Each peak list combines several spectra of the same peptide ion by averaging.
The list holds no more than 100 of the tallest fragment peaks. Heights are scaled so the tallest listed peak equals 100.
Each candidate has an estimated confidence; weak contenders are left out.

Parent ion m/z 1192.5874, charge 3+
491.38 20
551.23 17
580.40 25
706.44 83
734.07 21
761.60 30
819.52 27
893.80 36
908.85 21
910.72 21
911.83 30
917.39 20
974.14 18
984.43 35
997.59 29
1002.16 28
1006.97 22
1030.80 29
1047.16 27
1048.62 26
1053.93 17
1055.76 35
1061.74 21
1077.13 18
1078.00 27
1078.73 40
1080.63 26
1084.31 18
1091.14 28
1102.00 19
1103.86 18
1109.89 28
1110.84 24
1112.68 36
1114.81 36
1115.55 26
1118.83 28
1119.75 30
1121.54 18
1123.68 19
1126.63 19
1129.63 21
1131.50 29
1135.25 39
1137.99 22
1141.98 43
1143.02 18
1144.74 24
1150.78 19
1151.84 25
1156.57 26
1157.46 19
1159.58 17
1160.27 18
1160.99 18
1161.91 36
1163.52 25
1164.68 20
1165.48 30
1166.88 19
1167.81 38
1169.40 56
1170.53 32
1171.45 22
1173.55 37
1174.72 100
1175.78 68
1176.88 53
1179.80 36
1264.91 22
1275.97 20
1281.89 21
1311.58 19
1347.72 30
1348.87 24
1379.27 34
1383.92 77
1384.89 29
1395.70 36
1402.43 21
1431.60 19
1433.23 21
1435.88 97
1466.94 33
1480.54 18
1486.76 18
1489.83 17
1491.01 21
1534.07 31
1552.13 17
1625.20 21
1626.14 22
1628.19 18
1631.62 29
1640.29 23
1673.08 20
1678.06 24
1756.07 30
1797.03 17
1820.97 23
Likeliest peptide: [iTRAQ8plex]-GGDFSSAAGIDIASSDPSILAYEDLISQC[Carbamidomethyl]VGR
Assignment confidence: fairly high, 90%
Mods: an iTRAQ 8-plex tag on the N-terminus and carbamidomethylation on C29
Elemental formula: C146[13C]7H243N40[15N]O55S
Calculated mass: 3574.7404 Da
Organism: Arabidopsis thaliana
Assignments:
m/z 491.38: y4
m/z 706.44: y6
m/z 819.52: y7
m/z 997.59: b8
m/z 1055.76: y19^2
m/z 1091.14: y20^2
m/z 1167.81: b10
m/z 1379.27: b25^2
m/z 1395.70: b12
m/z 1435.88: b26^2
m/z 1466.94: b13
m/z 1673.08: b30^2
m/z 1756.07: b16
m/z 1820.97: y16

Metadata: Species of origin: Arabidopsis thaliana. Fragmentation type: CID. Fragment tolerance: 0.5 m/z.